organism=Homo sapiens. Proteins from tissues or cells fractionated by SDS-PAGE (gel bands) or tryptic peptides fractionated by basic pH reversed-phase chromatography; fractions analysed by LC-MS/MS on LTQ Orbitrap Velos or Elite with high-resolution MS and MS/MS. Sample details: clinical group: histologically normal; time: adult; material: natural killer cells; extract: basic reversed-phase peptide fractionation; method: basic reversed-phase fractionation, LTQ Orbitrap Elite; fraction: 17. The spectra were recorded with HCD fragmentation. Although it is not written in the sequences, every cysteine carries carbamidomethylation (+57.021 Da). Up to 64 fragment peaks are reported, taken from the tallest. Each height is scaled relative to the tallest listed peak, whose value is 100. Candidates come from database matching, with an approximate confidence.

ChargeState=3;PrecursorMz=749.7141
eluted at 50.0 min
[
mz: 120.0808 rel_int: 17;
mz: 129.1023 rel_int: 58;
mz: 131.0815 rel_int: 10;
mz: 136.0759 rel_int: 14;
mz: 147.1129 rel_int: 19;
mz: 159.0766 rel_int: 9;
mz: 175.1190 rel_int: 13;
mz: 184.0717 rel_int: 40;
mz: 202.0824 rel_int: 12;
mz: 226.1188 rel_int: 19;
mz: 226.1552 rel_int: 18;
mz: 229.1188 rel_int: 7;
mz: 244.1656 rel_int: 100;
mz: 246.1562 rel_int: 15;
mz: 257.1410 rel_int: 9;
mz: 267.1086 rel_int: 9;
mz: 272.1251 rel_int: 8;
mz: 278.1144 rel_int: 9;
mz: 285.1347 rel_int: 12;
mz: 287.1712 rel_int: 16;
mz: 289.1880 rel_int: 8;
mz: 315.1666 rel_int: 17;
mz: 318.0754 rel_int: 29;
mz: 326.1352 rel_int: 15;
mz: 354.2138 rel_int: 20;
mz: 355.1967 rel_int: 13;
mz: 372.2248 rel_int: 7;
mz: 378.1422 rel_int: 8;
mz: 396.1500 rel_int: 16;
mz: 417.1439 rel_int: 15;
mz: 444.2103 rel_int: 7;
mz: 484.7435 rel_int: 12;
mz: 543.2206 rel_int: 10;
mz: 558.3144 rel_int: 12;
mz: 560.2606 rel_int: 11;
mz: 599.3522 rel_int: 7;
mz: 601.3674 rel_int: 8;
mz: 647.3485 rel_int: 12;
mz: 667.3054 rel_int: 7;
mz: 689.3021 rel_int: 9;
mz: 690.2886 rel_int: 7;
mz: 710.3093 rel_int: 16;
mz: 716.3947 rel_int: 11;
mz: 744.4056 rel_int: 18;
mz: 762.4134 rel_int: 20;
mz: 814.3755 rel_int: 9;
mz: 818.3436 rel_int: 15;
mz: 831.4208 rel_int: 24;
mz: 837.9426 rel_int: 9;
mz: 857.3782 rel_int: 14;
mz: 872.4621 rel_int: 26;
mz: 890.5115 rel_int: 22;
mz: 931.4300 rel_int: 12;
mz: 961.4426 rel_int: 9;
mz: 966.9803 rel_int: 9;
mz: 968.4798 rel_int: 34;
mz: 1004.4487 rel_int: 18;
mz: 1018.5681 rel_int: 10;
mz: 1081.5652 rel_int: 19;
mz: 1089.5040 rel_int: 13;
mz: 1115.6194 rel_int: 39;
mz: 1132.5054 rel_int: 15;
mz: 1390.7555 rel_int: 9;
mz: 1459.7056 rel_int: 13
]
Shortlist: {"(carb)-SAIEEHFFQPQKYNLQPK": "99%"}
Modified residues: carbamylation on the N-terminus
Calculated monoisotopic mass: 2246.1120 Da
Error: +3.8 ppm
Matched intensity: 65%
Bond coverage: 15 of 17
Source protein: Phosphopentomutase (PGM2, Q96G03)
Residues: 593-610
Order not fixed by the main ion series: S1-A2, N14-L15
Fragment assignments: 244.17: y2, 129.10: y1-H2O, 184.07: b2-H2O, 1115.62: y9, 890.51: y7, 354.21: y3-H2O, 762.41: y6, 147.11: y1, 226.12: internal-QP, 1004.45: b8, 744.41: internal-PQKYNL, 226.16: y2-H2O, 315.17: b3, 120.08: immonium F, 710.31: b6, 396.15: internal-EEH, 287.17: a3, 1132.51: b9, 857.38: b7, 136.08: immonium Y, 355.20: y3-NH3, 285.13: internal-HF, 558.31: y9++, 202.08: b2, 560.26: internal-HFFQ, 543.22: internal-EEHF, 1018.57: y8, 837.94: y13++, 257.14: internal-HF-CO, 267.11: internal-EH, 278.11: internal-YN, 1390.76: y11, 966.98: y15++, 378.14: internal-EEH-H2O, 599.35: y5, 444.21: b4, 372.22: y3